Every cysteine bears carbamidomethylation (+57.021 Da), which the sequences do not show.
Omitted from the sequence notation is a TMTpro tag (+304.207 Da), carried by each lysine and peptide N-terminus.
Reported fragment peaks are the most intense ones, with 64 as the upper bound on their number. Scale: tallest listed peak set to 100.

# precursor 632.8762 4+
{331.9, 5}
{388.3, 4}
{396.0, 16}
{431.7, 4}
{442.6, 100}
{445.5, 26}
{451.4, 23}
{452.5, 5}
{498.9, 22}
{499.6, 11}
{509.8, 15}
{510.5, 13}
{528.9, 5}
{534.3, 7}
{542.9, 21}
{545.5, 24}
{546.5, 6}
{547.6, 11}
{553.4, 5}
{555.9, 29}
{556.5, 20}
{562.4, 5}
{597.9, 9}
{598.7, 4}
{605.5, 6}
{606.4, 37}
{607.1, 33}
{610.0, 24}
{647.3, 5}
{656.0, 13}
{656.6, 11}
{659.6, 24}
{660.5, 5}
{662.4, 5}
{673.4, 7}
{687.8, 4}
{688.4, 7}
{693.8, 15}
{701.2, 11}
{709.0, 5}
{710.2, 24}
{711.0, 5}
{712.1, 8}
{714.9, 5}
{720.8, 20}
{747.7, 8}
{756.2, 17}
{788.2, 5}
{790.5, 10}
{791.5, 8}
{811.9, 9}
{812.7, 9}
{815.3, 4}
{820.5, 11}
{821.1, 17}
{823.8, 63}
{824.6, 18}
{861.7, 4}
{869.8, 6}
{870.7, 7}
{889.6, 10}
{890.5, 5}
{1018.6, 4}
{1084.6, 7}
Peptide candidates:
1. TQQQVEAEVTNIKK (near certain)
Modifications: only the fixed ones; Formula: C92[13C]21H193N23[15N]6O34; Precursor error: -1.4 ppm; Matched intensity: 54%; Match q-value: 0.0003; Order not shown by the fragments: T1-Q2, N11-I12
Assignments:
{331.9, 5} "n/a"
{388.3, 4} "n/a"
{396.0, 16} "n/a"
{431.7, 4} "n/a"
{442.6, 100} "y2^2"
{445.5, 26} "n/a"
{451.4, 23} "y1"
{452.5, 5} "y1 iso1"
{498.9, 22} "n/a"
{499.6, 11} "n/a"
{509.8, 15} "n/a"
{510.5, 13} "n/a"
{528.9, 5} "n/a"
{534.3, 7} "b2"
{542.9, 21} "n/a"
{545.5, 24} "b7^2"
{546.5, 6} "n/a"
{547.6, 11} "y9^3"
{553.4, 5} "n/a"
{555.9, 29} "y4^2"
{556.5, 20} "n/a"
{562.4, 5} "n/a"
{597.9, 9} "n/a"
{598.7, 4} "n/a"
{605.5, 6} "n/a"
{606.4, 37} "y5^2"
{607.1, 33} "n/a"
{610.0, 24} "b8^2"
{647.3, 5} "n/a"
{656.0, 13} "y6^2"
{656.6, 11} "n/a"
{659.6, 24} "b9^2"
{660.5, 5} "n/a"
{662.4, 5} "b3"
{673.4, 7} "n/a"
{687.8, 4} "n/a"
{688.4, 7} "n/a"
{693.8, 15} "n/a"
{701.2, 11} "b10-H2O^2"
{709.0, 5} "n/a"
{710.2, 24} "b10^2"
{711.0, 5} "n/a"
{712.1, 8} "n/a"
{714.9, 5} "n/a"
{720.8, 20} "y7^2"
{747.7, 8} "n/a"
{756.2, 17} "y8^2"
{788.2, 5} "n/a"
{790.5, 10} "b4"
{791.5, 8} "n/a"
{811.9, 9} "n/a"
{812.7, 9} "n/a"
{815.3, 4} "n/a"
{820.5, 11} "y9^2"
{821.1, 17} "n/a"
{823.8, 63} "b12^2"
{824.6, 18} "n/a"
{861.7, 4} "n/a"
{869.8, 6} "n/a"
{870.7, 7} "n/a"
{889.6, 10} "b5"
{890.5, 5} "b5 iso1"
{1018.6, 4} "b6"
{1084.6, 7} "n/a"

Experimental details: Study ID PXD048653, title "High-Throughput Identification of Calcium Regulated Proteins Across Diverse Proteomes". Source species: Homo sapiens. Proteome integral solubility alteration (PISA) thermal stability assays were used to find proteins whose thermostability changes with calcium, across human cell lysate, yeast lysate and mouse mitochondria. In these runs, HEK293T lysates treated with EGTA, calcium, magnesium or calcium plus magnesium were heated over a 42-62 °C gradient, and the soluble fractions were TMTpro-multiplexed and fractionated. Experimental condition: strain: HEK293T; material: cell lysate, soluble fraction after heating; treatment: thermal gradient 42-62 °C (PISA); fraction: 3. The protein sample was treated with trypsin for digestion. Fragmentation: CID; instrument: Orbitrap Eclipse. Low-resolution MS/MS; allow 0.5 m/z on fragment masses.